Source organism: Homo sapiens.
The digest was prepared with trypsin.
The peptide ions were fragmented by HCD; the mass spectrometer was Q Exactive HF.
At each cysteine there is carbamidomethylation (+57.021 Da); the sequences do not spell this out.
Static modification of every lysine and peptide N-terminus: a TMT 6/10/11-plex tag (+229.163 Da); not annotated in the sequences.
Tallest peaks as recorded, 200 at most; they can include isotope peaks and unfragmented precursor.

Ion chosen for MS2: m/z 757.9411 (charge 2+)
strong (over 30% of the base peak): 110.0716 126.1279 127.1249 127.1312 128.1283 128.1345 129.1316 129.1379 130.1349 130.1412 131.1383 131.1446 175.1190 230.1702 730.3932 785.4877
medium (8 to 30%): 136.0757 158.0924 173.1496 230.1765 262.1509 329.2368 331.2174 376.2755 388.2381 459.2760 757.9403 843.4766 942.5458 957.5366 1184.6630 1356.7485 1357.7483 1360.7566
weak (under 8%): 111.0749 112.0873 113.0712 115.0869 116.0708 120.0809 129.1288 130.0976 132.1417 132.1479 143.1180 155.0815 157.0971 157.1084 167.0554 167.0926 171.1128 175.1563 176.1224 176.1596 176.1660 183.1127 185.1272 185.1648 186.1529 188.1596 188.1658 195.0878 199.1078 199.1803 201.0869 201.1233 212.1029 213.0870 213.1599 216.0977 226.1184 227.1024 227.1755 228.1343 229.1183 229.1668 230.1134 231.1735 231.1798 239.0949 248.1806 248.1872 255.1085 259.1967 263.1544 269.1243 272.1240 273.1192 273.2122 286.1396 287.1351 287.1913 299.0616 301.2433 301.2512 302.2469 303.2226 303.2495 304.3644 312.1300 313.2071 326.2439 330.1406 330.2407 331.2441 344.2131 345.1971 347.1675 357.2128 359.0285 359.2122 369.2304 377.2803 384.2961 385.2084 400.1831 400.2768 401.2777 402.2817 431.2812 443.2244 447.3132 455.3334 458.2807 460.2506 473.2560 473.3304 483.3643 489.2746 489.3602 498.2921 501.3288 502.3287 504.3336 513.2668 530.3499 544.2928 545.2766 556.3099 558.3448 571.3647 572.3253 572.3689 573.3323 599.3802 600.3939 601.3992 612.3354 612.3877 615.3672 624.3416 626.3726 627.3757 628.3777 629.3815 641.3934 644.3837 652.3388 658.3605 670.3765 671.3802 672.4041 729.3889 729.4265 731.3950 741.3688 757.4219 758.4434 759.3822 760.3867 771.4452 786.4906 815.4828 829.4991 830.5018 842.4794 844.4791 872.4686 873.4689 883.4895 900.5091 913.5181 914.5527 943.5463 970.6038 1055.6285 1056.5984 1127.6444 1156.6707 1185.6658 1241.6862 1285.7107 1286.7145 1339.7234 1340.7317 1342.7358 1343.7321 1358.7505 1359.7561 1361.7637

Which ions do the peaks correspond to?
tag reporter 126.1279; tag reporter 131.1446; cleaved tag 230.1702; b6 730.3932; y1 175.1190; tag reporter 129.1316; tag reporter 130.1349; tag reporter 129.1379; tag reporter 127.1312; tag reporter 131.1383; tag reporter 128.1345; tag reporter 127.1249; tag reporter 128.1283; tag reporter 130.1412; y7 785.4877; b7 843.4766; precursor++ 757.9403; b8 942.5458; b3 459.2760; y1-NH3 158.0924; b1 331.2174; y12 1184.6630; y9 957.5366; b2 388.2381; y3-NH3 330.1406; b6 isotope 731.3950; a1 303.2226; cleaved tag isotope 231.1735; a3 431.2812; b4 558.3448; y3 347.1675; precursor++ isotope 758.4434; y4 460.2506; b9 1055.6285; internal VGDL 385.2084; y4-NH3 443.2244; y5 573.3323; b7 isotope 844.4791; y7 isotope 786.4906; internal LV 213.1599; immonium R-NH3 112.0873; internal GDL 286.1396; y10 1056.5984; b8 isotope 943.5463; tag reporter isotope 132.1479; internal LVI 326.2439; y11 1127.6444; a8 914.5527; y6 672.4041; internal VGD 272.1240; a4 530.3499; internal GAV 228.1343; y2-NH3 273.1192; a7 815.4828; tag reporter isotope 132.1417; internal LV-CO 185.1648; b5 615.3672; y8 900.5091; internal DL-CO 201.1233; internal AV 171.1128; internal II-CO 199.1803; y1-H2O 157.1084; internal AV-CO 143.1180; internal DL 229.1183; y5-NH3 556.3099; tag reporter 129.1288; internal VG 157.0971; y8-NH3 883.4895; y1 isotope 176.1224; internal II 227.1755; y12 isotope 1185.6658

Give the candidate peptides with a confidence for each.
  TGAVGDLVIIGDR, probability 99%

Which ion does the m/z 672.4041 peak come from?
mz=672.4041; ion=y6; description=the last 6 residues (VIIGDR), charge 1+

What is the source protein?
Alanine--tRNA ligase, mitochondrial (AARS2, Q5JTZ9), residues 757 to 769.

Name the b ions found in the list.
b1, b2, b3, b4, b5, b6, b7, b8 and b9.

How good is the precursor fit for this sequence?
With a calculated m/z of 757.9406, the error comes to +0.6 ppm.